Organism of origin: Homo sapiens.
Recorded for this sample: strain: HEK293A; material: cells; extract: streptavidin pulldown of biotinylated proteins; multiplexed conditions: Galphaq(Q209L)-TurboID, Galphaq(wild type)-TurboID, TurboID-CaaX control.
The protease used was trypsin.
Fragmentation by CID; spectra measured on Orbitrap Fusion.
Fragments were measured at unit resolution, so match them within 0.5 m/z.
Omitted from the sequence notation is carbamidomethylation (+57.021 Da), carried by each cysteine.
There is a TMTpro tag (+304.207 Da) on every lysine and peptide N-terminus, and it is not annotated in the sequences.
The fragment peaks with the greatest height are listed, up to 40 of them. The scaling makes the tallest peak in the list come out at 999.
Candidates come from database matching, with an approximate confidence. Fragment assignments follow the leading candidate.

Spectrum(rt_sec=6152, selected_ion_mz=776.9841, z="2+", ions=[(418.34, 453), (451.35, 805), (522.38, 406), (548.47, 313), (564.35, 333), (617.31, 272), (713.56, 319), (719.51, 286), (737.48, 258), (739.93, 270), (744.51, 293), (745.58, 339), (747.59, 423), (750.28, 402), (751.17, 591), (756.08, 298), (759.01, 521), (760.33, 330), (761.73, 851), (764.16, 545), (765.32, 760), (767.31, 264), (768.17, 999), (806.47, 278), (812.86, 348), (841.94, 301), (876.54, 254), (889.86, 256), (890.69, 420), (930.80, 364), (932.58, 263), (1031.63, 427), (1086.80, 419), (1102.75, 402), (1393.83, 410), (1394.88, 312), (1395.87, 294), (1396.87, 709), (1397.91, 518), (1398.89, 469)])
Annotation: 451.35 -> y1, 522.38 -> y2, 806.47 -> y5, 747.59 -> b4, 932.58 -> b6, 1031.63 -> b7, 1102.75 -> b8, 719.51 -> a4, 768.17 -> precursor-H2O^2
Suggested sequence: EVTLGQVAK (prob. 95%)
PTMs: only the fixed ones
Molecular formula: C57[13C]14H123N13[15N]4O20
Mass error: +3.5 ppm
Intensity explained: 26%
Bond coverage: 4 of 8
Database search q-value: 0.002
Source protein: Epiplakin (EPPK1, P58107)
Residues: 858-866
Protein's organism: Homo sapiens